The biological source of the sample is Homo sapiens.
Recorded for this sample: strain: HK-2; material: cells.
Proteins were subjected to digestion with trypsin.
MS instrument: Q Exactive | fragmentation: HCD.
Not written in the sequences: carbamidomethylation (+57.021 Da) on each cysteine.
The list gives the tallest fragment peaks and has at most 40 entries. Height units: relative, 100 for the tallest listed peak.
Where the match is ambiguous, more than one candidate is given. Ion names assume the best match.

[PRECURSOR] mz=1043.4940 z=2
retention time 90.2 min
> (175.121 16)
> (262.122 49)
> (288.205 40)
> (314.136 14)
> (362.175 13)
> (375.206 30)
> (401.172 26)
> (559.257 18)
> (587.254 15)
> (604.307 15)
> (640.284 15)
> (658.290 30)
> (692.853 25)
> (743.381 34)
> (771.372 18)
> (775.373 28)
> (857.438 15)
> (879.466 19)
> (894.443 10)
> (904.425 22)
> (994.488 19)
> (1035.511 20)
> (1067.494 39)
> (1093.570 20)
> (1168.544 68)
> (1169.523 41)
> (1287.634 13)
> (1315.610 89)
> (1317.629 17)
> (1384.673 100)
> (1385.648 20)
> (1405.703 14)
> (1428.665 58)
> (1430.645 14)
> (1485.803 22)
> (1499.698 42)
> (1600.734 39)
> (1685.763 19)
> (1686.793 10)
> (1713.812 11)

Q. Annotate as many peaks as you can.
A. 175.12 y1+, 288.21 y2+, 604.31 y5+, 775.37 y7+, 904.43 y8+, 1067.49 y9+, 1168.54 y10+, 1315.61 y11+, 1428.67 y12+, 1499.70 y13+, 1685.76 y14+, 401.17 b4+, 587.25 b5+, 658.29 b6+, 771.37 b7+, 640.28 b6-H2O+, 559.26 a5+, 743.38 a7+, 314.14 int. PTD

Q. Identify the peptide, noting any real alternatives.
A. SPTDWALFTYEGNSNDIR
Confidence: confident, 99%
Other contenders: none in contention

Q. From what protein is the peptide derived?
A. Drebrin-like protein (DBNL, Q9UJU6), residues 24 to 41.

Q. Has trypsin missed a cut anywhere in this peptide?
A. Missed cleavages: none.

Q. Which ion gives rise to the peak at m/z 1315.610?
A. m/z 1315.610 is assigned as y11+, that is, the last 11 residues (FTYEGNSNDIR), charge 1+.

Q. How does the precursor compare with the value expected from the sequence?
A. The calculated m/z is 1043.4793, so the error is +14.1 ppm.